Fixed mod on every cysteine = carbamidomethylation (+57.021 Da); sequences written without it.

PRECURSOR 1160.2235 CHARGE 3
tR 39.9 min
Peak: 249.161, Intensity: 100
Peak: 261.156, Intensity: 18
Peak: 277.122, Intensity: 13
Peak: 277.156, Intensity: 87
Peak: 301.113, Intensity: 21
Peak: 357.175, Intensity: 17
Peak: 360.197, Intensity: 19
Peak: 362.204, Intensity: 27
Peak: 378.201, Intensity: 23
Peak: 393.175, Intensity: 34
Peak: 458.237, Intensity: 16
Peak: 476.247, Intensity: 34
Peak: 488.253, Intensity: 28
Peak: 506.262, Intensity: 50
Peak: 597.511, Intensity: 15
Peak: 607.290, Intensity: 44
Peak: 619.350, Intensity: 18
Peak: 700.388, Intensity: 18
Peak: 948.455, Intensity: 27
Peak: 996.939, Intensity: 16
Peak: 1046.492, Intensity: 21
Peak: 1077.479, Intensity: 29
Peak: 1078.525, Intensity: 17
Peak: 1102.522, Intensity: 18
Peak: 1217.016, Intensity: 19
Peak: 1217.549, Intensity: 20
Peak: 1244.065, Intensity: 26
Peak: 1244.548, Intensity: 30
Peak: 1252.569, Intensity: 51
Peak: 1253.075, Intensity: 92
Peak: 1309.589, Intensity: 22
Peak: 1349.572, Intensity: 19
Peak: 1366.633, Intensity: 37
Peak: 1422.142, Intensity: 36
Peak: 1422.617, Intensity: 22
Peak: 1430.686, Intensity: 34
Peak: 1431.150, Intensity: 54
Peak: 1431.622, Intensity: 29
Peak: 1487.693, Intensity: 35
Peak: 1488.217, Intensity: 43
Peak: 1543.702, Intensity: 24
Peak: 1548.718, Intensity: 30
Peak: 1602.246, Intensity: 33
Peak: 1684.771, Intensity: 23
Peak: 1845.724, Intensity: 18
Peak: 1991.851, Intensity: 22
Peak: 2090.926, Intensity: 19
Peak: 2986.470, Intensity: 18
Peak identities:
261.156 y2 +NK
362.204 y3 +T
476.247 y4 +N
607.290 y5 +M
948.455 y8 +NNI
1077.479 y9 +E
1684.771 y14
1991.851 y16 +FC
2090.926 y17 +V
1102.522 y18²⁺ +I
1252.569 y21²⁺ +AND
277.156 b2 +IY
378.201 b3 +T
506.262 b4 +Q
619.350 b5 +I
458.237 y4-H2O
1244.065 y21-NH3²⁺
1422.142 y24-NH3²⁺
360.197 b3-H2O
488.253 b4-H2O
249.161 a2
301.113 AND internal
357.175 IEN internal
393.175 YTQ internal
1253.075 y21²⁺+i
Sequences that fit:
#1 IYTQIENIANDIVFCHNDLQENNIMNTNK - 0.99
Modifications: only the fixed ones | Elemental formula: C148H232N42O51S2 | Theoretical neutral mass: 3477.6293 Da | Bond coverage: 15 of 28 | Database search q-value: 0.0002 | Neutral mass: 3477.649 Da | Order taken from the database: I1-Y2, E6-I8, A9-D11, F14-C15, H16-Q20, N22-I24, N28-K29

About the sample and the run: Experimental condition: organism: Plasmodium falciparum; strain: NF54; extract: streptavidin pull-down of biotinylated proteins; method: nanoLC-MS/MS Orbitrap Exploris 480 DDA positive mode. Protein cleavage by trypsin. The peptide ions were fragmented by HCD.